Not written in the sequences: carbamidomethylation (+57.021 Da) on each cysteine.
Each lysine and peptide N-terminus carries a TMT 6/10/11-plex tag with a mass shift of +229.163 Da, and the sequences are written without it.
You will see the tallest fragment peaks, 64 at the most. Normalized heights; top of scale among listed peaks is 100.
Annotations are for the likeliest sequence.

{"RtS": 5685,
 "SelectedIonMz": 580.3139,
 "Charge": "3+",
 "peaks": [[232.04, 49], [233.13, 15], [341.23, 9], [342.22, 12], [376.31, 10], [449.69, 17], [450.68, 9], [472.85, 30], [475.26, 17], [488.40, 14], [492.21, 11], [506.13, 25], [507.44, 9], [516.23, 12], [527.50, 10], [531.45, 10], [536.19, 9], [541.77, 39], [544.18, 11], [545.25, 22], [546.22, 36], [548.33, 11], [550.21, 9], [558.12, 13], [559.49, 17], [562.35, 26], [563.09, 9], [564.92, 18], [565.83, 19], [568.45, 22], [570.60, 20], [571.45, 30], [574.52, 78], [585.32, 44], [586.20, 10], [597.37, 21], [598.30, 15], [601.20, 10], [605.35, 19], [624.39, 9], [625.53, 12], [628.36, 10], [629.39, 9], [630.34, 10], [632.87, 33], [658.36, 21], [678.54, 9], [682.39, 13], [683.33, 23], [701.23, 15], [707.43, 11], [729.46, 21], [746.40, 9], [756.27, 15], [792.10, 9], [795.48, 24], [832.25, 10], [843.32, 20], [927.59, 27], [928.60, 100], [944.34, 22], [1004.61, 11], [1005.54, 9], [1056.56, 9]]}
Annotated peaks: 472.85 = y7++ | 475.26 = y3 | 546.22 = y4 | 574.52 = prec-H2O+++ | 585.32 = b3 | 586.20 = b3 M+1 | 597.37 = b8++ | 632.87 = b9++ | 682.39 = b4 | 683.33 = y5 | 795.48 = b5 | 843.32 = y6 | 944.34 = y7 | 1056.56 = b7
Proposed peptide: LLEPITCHAWNR
Estimated probability: 0.99
Mods: only the fixed ones
Chemical formula: C75[13C]4H124N21[15N]O20S
Theoretical neutral mass: 1737.9187 Da
Error: +0.6 ppm
Source protein: Actin-related protein 2/3 complex subunit 1A (ARPC1A, Q92747)
Organism: Homo sapiens
Cleavage: one end was not made by the enzyme
Residues the ladder does not order: L1-E3, W10-R12

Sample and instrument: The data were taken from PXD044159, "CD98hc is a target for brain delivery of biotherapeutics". The sample comes from Homo sapiens. Peptides were generated by digestion with trypsin. Instrument used: Orbitrap Fusion. Fragmentation used: CID. The fragment scans are low resolution (about ±0.5 m/z).